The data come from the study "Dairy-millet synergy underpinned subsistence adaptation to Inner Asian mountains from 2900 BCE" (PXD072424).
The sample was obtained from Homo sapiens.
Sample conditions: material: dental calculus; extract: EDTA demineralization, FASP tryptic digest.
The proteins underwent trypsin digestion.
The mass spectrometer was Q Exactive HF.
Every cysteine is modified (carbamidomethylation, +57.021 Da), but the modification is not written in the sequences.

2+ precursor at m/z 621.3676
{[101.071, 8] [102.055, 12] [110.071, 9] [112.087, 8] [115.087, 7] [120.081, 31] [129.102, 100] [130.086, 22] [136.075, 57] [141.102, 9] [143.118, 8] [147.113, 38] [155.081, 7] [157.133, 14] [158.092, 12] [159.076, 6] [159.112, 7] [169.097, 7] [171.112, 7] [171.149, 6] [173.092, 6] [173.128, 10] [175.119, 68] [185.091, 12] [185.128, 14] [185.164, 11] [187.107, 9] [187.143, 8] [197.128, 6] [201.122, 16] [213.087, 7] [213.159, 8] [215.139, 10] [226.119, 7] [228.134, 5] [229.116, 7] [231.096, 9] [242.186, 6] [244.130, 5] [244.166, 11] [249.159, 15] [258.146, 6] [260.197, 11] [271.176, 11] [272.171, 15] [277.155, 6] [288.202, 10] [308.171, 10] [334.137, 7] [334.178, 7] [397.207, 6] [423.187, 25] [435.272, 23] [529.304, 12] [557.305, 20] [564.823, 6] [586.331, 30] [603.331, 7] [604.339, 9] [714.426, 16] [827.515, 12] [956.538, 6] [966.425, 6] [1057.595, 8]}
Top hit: LATELKSLNPR
Assignment confidence: 0.99
Lower-ranked matches: nothing close
Formula: C54H96N16O17; Theoretical neutral mass: 1240.7139 Da; Backbone bonds with an ion: 7 of 10; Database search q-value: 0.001; Protein match: Myeloperoxidase (MPO, P05164); Protein's organism: Homo sapiens; Neutral mass: 1240.721 Da
Matched peaks:
175.12	y1
272.17	y2
586.33	y5
714.43	y6
827.52	y7
1057.60	y9
529.30	y9 2+
564.82	y10 2+
185.13	b2
158.09	y1-NH3
397.21	b4-H2O
157.13	a2
102.06	imm(E)
112.09	imm(R-NH3)